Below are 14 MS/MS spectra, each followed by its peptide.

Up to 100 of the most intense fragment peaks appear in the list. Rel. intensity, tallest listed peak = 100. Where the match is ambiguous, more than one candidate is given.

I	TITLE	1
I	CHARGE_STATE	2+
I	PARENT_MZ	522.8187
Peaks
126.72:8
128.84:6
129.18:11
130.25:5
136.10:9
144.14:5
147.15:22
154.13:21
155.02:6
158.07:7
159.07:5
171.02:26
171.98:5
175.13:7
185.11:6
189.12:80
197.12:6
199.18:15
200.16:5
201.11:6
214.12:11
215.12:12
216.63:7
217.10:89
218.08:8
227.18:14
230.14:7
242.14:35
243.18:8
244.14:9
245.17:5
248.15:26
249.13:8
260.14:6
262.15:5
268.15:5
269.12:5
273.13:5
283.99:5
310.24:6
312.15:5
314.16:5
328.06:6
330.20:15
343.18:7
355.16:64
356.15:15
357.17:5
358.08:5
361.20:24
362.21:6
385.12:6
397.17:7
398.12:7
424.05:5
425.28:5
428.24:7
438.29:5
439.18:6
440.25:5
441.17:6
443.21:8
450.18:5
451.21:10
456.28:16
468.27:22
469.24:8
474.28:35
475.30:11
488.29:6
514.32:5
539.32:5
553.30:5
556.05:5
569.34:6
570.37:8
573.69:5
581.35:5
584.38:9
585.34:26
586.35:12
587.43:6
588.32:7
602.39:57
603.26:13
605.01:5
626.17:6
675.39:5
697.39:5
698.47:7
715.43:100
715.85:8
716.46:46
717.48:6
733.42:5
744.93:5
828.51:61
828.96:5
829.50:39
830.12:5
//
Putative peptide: SEILQILTK
Confidence in the match: 99%
Annotated peaks: 715.43 = y6; 217.10 = b2; 189.12 = a2; 828.51 = y7; 602.39 = y5; 474.28 = y4; 248.15 = y2; 585.34 = y5-NH3; 361.20 = y3; 147.15 = y1; 456.28 = y4-H2O; 199.18 = b2-H2O; 330.20 = b3; 603.26 = y5 isotope; 586.35 = y5-NH3 isotope; 475.30 = y4 isotope; 129.18 = y1-H2O; 584.38 = y5-H2O; 443.21 = b4; 230.14 = y2-H2O; 698.47 = y6-NH3; 343.18 = y3-H2O; 362.21 = y3 isotope; 312.15 = b3-H2O; 553.30 = b5-H2O

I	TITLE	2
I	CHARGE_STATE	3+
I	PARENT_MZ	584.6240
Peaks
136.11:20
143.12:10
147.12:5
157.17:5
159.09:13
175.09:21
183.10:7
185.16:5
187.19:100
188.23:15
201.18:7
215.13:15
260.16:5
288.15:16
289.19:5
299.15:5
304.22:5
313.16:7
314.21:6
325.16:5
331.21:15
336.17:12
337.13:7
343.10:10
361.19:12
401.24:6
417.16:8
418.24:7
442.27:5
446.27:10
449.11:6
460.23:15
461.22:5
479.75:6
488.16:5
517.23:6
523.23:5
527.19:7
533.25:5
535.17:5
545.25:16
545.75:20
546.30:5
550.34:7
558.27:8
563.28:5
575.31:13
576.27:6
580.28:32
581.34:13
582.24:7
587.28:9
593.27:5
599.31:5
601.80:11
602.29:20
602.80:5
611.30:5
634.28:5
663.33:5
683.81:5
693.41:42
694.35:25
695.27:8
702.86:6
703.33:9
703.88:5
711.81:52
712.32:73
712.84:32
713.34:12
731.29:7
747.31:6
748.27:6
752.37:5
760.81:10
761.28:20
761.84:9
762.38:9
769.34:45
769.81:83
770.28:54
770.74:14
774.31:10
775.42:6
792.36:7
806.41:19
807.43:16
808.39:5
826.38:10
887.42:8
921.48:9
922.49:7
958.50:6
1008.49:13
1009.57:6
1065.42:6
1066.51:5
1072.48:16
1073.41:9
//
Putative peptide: TLDGYLGQLTDDERR
Confidence in the match: 99%
Annotated peaks: 187.19 = a2; 769.81 = y13^2; 712.32 = y12^2; 580.28 = b11-H2O^2; 175.09 = y1; 136.11 = immonium Y; 545.75 = y9^2; 602.29 = y10^2; 288.15 = y4^2; 331.21 = y2; 215.13 = b2; 460.23 = y3; 575.31 = y4; 774.31 = y6-NH3; 826.38 = y14^2; 558.27 = y4-NH3; 550.34 = b5; 576.27 = y4 isotope; 775.42 = y6-NH3 isotope; 663.33 = b6; 461.22 = y3 isotope; 442.27 = y3-H2O

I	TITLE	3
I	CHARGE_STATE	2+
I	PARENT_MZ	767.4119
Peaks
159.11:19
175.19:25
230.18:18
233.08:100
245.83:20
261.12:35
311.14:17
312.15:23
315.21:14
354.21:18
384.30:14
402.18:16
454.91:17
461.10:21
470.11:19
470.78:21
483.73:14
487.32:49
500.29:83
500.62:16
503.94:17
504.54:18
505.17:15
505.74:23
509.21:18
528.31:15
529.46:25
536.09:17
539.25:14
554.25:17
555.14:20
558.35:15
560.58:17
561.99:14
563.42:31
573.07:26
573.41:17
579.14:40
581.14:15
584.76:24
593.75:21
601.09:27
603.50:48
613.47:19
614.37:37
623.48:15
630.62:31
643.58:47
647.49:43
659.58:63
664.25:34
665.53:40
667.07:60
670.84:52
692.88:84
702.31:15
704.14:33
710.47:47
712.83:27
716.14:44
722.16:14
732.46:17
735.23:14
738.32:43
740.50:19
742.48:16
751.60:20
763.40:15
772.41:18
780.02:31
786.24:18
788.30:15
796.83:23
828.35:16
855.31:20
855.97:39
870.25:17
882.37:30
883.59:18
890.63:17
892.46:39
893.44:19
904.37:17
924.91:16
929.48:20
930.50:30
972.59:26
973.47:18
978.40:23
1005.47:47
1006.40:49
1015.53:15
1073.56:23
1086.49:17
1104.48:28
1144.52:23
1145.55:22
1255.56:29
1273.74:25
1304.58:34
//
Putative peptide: FIEATEETLPQKK
Confidence in the match: 90%
Annotated peaks: 233.08 = a2; 500.29 = y4; 261.12 = b2; 972.59 = y8; 573.07 = y10^2; 1273.74 = y11; 1144.52 = y10; 1073.56 = y9; 461.10 = b4; 613.47 = y5; 973.47 = y8 isotope

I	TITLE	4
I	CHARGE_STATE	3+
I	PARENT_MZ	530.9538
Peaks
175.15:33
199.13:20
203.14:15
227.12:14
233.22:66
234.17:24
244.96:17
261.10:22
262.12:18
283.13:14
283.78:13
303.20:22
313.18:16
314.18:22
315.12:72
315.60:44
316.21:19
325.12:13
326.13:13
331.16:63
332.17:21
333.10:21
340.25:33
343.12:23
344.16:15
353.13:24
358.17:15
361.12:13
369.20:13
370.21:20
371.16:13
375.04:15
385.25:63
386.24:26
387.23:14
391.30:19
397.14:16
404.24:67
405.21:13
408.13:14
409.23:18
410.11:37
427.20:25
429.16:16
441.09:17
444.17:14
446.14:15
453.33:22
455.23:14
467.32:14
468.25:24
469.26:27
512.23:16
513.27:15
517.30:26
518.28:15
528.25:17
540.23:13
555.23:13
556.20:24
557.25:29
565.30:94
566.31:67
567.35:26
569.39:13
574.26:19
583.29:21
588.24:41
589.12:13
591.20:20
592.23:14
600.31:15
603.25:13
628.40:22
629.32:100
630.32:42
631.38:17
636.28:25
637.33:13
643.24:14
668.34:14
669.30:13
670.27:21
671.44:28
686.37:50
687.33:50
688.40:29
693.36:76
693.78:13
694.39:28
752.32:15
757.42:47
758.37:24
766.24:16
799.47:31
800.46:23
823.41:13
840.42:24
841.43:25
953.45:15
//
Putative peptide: QLQGFLFGAPM(ox)PIR
Confidence in the match: 99%
Annotated peaks: 629.32 = y5; 315.12 = y5^2; 385.25 = y3; 757.42 = y7; 630.32 = y5 isotope; 175.15 = y1; 557.25 = b5-NH3; 427.20 = b4; 758.37 = y7 isotope; 353.13 = b3-NH3; 370.21 = b3; 574.26 = b5

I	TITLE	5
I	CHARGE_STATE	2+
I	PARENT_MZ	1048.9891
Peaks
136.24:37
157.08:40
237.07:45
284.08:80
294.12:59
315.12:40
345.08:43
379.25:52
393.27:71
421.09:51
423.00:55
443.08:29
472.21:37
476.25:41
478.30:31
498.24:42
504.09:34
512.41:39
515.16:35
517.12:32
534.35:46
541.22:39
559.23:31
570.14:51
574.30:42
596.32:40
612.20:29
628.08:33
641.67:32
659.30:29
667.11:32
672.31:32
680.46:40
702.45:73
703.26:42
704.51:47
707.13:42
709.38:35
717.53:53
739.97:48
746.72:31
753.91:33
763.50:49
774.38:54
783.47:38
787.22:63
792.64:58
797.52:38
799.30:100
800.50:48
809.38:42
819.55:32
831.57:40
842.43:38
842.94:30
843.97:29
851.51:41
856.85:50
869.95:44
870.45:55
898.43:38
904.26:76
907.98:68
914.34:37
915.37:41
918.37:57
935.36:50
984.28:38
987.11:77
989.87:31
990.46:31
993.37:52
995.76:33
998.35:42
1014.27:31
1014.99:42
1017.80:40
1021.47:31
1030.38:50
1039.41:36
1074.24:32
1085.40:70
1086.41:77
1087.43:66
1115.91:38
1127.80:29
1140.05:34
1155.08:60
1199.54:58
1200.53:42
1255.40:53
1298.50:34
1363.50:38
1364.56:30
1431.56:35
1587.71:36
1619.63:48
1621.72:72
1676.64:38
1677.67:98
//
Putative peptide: ALVHGPC(cam)YIGDDC(cam)FIGFR
Confidence in the match: 99%
Annotated peaks: 799.30 = y6; 284.08 = b3; 1086.41 = y9; 1087.43 = y9 isotope; 1199.54 = y10; 379.25 = y3; 421.09 = b4; 1619.63 = y13; 1200.53 = y10 isotope; 157.08 = a2 or y1-H2O; 1676.64 = y14; 898.43 = b8; 914.34 = y7; 1298.50 = b12; 478.30 = b5

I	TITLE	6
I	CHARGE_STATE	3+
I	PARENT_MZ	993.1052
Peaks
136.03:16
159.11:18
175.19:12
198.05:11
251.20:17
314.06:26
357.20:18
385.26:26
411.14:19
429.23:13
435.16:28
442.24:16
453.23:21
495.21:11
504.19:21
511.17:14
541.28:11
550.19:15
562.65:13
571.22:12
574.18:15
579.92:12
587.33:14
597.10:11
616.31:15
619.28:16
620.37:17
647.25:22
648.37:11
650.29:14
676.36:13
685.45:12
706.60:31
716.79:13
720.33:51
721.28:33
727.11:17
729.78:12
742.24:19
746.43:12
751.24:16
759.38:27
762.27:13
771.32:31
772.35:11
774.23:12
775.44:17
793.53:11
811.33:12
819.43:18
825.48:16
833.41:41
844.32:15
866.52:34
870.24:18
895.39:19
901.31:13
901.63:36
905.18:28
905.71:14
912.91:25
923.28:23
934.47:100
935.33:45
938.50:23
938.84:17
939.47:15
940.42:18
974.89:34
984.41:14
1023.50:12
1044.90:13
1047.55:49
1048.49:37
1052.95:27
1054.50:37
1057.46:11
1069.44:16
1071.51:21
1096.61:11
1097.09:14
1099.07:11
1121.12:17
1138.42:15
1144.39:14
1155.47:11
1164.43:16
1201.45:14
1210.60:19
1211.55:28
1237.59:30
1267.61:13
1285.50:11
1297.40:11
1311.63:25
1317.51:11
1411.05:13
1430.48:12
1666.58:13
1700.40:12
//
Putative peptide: MFSSPESQENGQSQETYITLTDEAER
Confidence in the match: 99%
Annotated peaks: 934.47 = y8; 720.33 = y6; 1047.55 = y9; 935.33 = y8 isotope; 833.41 = y7; 1048.49 = y9 isotope; 1237.59 = b22^2; 435.16 = b4-H2O; 1311.63 = y11; 453.23 = b4; 504.19 = y4; 1210.60 = y10; 357.20 = y3-H2O; 251.20 = a2; 136.03 = immonium Y; 619.28 = y5; 550.19 = b5; 1666.58 = b15; 1023.50 = b9; 175.19 = y1

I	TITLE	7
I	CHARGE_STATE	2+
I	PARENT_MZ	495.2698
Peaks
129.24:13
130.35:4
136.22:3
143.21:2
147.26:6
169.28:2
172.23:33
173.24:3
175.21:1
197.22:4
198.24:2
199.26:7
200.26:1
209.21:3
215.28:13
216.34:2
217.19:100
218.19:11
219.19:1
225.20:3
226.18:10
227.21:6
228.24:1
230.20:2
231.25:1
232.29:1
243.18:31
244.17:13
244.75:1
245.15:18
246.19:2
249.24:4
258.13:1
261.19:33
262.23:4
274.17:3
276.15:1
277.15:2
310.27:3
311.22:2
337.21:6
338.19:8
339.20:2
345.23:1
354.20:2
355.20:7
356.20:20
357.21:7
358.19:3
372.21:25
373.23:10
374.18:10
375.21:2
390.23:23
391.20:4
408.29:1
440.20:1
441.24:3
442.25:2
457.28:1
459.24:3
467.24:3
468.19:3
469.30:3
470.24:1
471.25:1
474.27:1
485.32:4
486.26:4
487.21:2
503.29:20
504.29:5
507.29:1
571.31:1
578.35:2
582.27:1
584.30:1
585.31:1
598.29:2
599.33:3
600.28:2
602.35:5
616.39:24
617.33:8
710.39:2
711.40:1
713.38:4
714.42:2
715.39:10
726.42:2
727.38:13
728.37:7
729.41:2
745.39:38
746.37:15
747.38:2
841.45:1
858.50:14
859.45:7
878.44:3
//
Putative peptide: MLELIENK
Confidence in the match: 99%
Annotated peaks: 217.19 = a2; 745.39 = y6; 261.19 = y2; 243.18 = y2-H2O; 372.21 = y3-H2O; 616.39 = y5; 390.23 = y3; 503.29 = y4; 356.20 = b3-H2O; 245.15 = b2; 746.37 = y6 isotope; 858.50 = y7; 727.38 = y6-H2O; 374.18 = b3; 617.33 = y5 isotope; 859.45 = y7 isotope; 147.26 = y1; 504.29 = y4 isotope; 485.32 = y4-H2O; 391.20 = y3 isotope; 599.33 = y5-NH3; 469.30 = b4-H2O; 459.24 = a4; 375.21 = b3 isotope; 470.24 = b4-H2O isotope

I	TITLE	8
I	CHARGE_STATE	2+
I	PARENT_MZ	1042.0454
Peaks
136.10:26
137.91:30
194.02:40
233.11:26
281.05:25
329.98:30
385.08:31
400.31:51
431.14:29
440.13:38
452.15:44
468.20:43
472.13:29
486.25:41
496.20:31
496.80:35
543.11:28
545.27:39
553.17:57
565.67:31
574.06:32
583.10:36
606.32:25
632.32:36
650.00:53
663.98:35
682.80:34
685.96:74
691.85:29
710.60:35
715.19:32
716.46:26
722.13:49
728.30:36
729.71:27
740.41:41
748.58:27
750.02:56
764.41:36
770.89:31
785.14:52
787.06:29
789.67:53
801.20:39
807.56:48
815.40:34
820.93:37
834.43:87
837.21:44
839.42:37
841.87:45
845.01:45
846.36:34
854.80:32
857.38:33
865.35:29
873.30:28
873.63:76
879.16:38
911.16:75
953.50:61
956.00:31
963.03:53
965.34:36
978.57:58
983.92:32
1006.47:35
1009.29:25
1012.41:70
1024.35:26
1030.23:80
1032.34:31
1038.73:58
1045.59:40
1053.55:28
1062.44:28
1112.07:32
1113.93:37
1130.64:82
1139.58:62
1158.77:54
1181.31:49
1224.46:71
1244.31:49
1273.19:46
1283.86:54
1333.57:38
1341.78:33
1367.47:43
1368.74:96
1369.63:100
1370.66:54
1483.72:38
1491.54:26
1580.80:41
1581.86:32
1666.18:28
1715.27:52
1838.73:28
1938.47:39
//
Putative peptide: RPTPNSPIVGSVYPDQEVK
Confidence in the match: 90%
Annotated peaks: 1369.63 = b13 isotope; 1368.74 = b13; 452.15 = b4; 1580.80 = b15; 1333.57 = y12; 1581.86 = b15 isotope; 715.19 = y6; 865.35 = y16^2; 136.10 = immonium Y

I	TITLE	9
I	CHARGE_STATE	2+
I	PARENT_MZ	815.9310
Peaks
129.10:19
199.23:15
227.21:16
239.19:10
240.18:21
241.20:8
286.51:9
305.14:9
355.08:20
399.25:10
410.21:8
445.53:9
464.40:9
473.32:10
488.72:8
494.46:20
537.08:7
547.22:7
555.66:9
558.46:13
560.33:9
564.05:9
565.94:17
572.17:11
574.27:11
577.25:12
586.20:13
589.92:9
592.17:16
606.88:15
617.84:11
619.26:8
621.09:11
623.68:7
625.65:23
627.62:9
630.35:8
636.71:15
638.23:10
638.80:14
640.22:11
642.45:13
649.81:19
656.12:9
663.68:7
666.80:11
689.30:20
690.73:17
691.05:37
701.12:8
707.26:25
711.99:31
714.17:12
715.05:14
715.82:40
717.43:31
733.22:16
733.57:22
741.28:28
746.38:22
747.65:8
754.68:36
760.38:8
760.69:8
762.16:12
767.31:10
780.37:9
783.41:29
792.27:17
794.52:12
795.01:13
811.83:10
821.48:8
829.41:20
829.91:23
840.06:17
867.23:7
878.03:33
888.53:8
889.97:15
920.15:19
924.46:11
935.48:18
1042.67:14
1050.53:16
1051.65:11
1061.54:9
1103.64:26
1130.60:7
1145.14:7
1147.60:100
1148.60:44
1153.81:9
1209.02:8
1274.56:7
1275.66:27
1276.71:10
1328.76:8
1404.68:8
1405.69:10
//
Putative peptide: IIEKPDNYNQIQR
Confidence in the match: 98%
Annotated peaks: 1147.60 = y9; 1148.60 = y9 isotope; 1275.66 = y10; 935.48 = y7; 227.21 = b2; 1050.53 = y8; 199.23 = a2; 1051.65 = y8 isotope; 574.27 = y9^2; 1276.71 = y10 isotope; 399.25 = y3-NH3; 1404.68 = y11; 1328.76 = b11; 821.48 = y6; 1130.60 = y9-NH3

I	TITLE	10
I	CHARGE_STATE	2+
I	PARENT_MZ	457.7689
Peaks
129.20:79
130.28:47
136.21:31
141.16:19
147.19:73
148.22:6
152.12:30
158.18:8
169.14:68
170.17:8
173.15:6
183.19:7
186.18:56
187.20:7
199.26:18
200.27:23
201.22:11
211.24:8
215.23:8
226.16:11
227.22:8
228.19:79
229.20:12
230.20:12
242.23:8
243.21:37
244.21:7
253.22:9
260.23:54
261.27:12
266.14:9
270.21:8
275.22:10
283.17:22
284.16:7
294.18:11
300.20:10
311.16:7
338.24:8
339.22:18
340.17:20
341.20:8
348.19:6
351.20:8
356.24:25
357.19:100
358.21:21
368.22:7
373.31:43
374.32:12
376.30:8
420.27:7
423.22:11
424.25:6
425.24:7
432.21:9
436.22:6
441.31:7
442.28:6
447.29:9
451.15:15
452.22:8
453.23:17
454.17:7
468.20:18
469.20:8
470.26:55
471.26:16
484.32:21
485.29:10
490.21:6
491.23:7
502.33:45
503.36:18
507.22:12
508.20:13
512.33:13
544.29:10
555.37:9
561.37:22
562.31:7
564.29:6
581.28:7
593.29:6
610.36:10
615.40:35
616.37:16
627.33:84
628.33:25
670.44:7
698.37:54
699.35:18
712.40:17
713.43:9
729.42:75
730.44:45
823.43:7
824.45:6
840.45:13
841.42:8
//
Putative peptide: GQNLELIK
Confidence in the match: 99%
Annotated peaks: 129.20 = y1-H2O; 729.42 = y6; 147.19 = y1; 169.14 = b2-NH3; 186.18 = b2; 260.23 = y2; 730.44 = y6 isotope; 502.33 = y4; 373.31 = y3; 615.40 = y5; 356.24 = y3-NH3 or y6-H2O^2; 283.17 = b3-NH3; 484.32 = y4-H2O; 503.36 = y4 isotope; 616.37 = y5 isotope; 374.32 = y3 isotope; 300.20 = b3; 158.18 = a2; 242.23 = y2-H2O

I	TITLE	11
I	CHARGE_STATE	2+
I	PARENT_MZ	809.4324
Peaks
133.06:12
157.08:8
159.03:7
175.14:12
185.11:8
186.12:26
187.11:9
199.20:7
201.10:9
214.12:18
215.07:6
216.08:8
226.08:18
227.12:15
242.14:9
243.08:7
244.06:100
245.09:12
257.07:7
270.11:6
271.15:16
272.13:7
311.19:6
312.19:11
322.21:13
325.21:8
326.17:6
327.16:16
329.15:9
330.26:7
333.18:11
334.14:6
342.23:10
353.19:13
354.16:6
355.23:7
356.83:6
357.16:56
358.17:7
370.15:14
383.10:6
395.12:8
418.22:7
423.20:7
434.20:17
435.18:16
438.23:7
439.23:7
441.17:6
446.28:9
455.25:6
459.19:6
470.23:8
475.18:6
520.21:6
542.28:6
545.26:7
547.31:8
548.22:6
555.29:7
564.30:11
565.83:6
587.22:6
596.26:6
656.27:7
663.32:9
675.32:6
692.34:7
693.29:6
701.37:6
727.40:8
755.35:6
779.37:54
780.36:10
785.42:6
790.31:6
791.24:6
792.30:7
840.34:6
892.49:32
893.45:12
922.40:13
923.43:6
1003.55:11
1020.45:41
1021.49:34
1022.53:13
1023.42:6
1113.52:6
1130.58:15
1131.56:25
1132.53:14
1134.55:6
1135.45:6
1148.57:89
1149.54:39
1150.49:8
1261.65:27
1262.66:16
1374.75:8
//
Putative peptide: DQLIQQLSQELFR
Confidence in the match: 99%
Annotated peaks: 244.06 = b2; 1148.57 = y9; 357.16 = b3; 779.37 = y6; 1020.45 = y8; 1149.54 = y9 isotope; 1021.49 = y8 isotope; 892.49 = y7; 1261.65 = y10; 1131.56 = y9-NH3; 226.08 = b2-H2O; 1262.66 = y10 isotope; 1130.58 = y9-H2O; 1132.53 = y9-NH3 isotope; 322.21 = y2; 175.14 = y1; 893.45 = y7 isotope; 1003.55 = y8-NH3; 564.30 = y4; 780.36 = y6 isotope; 329.15 = a3; 470.23 = b4; 216.08 = a2; 157.08 = y1-H2O; 1374.75 = y11; 547.31 = y4-NH3; 692.34 = y5; 358.17 = b3 isotope; 418.22 = y3-NH3; 675.32 = y5-NH3

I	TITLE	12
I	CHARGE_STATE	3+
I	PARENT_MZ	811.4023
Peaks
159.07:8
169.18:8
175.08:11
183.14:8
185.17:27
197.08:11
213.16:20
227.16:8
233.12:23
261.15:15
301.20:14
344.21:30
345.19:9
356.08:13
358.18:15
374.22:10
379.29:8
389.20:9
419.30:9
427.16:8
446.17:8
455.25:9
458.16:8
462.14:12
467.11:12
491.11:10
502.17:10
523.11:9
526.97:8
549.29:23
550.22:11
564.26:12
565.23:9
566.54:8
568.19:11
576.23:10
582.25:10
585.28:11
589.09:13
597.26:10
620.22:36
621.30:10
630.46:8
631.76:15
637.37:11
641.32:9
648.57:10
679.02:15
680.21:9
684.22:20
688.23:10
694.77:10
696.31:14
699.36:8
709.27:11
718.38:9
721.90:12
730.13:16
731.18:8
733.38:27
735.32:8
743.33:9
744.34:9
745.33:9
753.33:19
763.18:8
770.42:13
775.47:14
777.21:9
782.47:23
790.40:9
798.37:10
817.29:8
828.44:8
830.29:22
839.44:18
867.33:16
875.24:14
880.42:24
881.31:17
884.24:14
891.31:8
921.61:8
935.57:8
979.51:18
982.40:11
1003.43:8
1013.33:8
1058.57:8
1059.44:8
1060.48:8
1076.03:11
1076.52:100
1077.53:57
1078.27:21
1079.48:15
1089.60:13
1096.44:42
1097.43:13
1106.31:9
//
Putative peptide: VLMGPSGPQDNPYPVFLASSNNK
Confidence in the match: 99%
Annotated peaks: 1076.52 = y10; 1077.53 = y10 isotope; 1096.44 = b11; 620.22 = y6 or y11^2; 344.21 = b3; 733.38 = y7; 185.17 = a2; 880.42 = y8; 549.29 = y5; 213.16 = b2; 979.51 = y9; 881.31 = y8 isotope; 867.33 = b9; 358.18 = y3-NH3; 679.02 = b13^2; 261.15 = y2; 1097.43 = b11 isotope; 462.14 = y4; 550.22 = y5 isotope; 982.40 = b10; 585.28 = b6; 597.26 = b12^2; 1059.44 = y10-NH3; 1058.57 = y10-H2O

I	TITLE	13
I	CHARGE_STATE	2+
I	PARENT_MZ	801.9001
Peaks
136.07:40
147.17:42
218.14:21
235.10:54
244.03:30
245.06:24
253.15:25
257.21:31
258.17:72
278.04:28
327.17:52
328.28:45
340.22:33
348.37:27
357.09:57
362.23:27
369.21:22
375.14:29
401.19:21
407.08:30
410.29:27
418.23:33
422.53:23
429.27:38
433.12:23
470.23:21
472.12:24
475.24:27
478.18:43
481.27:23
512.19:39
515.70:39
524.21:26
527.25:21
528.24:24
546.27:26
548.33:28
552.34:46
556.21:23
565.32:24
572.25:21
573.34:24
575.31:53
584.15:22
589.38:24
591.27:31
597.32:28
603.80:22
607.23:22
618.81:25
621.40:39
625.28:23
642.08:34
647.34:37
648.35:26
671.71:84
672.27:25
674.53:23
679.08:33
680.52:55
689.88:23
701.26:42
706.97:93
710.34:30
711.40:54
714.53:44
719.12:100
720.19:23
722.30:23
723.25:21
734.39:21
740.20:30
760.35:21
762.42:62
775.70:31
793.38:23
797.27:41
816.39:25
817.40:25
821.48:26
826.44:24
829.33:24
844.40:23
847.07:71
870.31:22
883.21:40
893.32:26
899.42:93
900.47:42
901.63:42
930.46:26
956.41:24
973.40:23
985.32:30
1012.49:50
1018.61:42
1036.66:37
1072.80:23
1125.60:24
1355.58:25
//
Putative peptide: AYDQIIHDVC(cam)IQK
Confidence in the match: 99%
Annotated peaks: 899.42 = y7; 762.42 = y6; 235.10 = b2; 1012.49 = y8; 478.18 = b4; 147.17 = y1; 900.47 = y7 isotope; 136.07 = immonium Y; 647.34 = y5; 257.21 = y2-H2O; 591.27 = b5; 548.33 = y4; 1125.60 = y9; 956.41 = b8; 573.34 = b5-H2O

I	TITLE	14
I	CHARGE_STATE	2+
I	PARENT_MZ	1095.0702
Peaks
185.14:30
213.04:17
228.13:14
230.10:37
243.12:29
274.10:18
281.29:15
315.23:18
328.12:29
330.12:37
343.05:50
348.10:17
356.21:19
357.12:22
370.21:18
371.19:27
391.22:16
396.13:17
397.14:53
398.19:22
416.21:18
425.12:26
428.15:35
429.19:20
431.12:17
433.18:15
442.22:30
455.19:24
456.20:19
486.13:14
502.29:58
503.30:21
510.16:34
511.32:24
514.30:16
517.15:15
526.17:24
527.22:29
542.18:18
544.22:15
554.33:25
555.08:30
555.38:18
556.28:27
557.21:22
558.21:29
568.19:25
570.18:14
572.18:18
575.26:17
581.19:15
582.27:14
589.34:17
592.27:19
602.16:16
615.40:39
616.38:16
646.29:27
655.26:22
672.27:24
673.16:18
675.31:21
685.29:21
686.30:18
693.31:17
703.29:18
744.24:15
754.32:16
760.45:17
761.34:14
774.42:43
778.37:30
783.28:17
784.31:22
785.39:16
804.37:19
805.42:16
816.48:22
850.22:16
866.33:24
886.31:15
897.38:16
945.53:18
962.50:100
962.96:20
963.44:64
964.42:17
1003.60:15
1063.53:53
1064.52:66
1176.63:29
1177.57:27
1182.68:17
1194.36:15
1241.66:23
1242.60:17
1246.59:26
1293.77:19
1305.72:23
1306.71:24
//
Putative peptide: VIDNIEEAELTPSYINQLK
Confidence in the match: 99%
Annotated peaks: 962.50 = y8; 502.29 = y4; 1063.53 = y9; 615.40 = y5; 185.14 = a2; 442.22 = b4; 778.37 = y6; 1176.63 = y10; 328.12 = b3; 243.12 = y2-NH3; 371.19 = y3-NH3; 1177.57 = y10 isotope; 425.12 = b4-NH3; 866.33 = b8-H2O; 1306.71 = b12-H2O; 1305.72 = y11; 503.30 = y4 isotope; 370.21 = y3-H2O; 213.04 = b2; 760.45 = y6-H2O; 616.38 = y5 isotope

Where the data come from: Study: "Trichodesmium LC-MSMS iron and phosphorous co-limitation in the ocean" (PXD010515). The biological source of the sample is Trichodesmium erythraeum IMS101. Conditions of this sample: strain: IMS101. Peptides were produced with trypsin as the protease. Acquired on Orbitrap Fusion. The fragment scans are low resolution (about ±0.5 m/z).